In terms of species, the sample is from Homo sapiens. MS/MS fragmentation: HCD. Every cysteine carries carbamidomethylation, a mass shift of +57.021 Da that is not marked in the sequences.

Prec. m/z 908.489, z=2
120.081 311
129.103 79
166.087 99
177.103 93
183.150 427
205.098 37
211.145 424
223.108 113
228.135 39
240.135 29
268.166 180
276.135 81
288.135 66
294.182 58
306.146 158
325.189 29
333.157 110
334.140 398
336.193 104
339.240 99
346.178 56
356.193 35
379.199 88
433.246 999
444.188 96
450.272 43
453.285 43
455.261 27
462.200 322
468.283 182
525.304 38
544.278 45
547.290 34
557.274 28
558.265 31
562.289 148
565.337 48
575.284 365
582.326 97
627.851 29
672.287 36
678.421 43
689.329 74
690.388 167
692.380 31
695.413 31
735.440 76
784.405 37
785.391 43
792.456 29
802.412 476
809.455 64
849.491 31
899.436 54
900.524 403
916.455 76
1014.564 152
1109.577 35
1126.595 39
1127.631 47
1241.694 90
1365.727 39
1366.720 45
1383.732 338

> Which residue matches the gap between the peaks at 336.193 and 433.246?
The peaks are 97.053 apart, matching proline (P) with residue mass 97.053.

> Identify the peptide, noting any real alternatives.
(ac)-SGFQINLNPLKEPLGF
Reliability: 99%

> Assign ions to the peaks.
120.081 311 Imm-F
129.103 79 none
166.087 99 y(1)
177.103 93 none
183.150 427 internal PL-CO
205.098 37 y(2)-H2O
211.145 424 internal PL
223.108 113 y(2)
228.135 39 internal IN
240.135 29 none
268.166 180 internal PLG
276.135 81 internal FQ
288.135 66 none
294.182 58 none
306.146 158 a(3)
325.189 29 internal LNP
333.157 110 internal GFQ
334.140 398 b(3)
336.193 104 y(3)
339.240 99 internal PLK
346.178 56 none
356.193 35 internal QIN
379.199 88 none
433.246 999 y(4)
444.188 96 b(4)-H2O
450.272 43 none
453.285 43 internal NPLK
455.261 27 internal INLN
462.200 322 b(4)
468.283 182 internal PLKE
525.304 38 none
544.278 45 y(5)-H2O
547.290 34 a(5)
557.274 28 b(5)-H2O
558.265 31 none
562.289 148 y(5)
565.337 48 internal PLKEP
575.284 365 b(5)
582.326 97 none
627.851 29 b(11)++
672.287 36 none
678.421 43 internal PLKEPL
689.329 74 b(6)
690.388 167 y(6)
692.380 31 none
695.413 31 none
735.440 76 none
784.405 37 b(7)-H2O
785.391 43 b(7)-NH3
792.456 29 none
802.412 476 b(7)
809.455 64 none
849.491 31 none
899.436 54 b(8)-NH3
900.524 403 y(8)
916.455 76 b(8)
1014.564 152 y(9)
1109.577 35 none
1126.595 39 b(10)
1127.631 47 none
1241.694 90 y(11)
1365.727 39 b(12)-H2O
1366.720 45 b(12)-H2O 13C
1383.732 338 b(12)

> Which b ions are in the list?
b3, b4, b5, b6, b7, b8, b10, b11 and b12.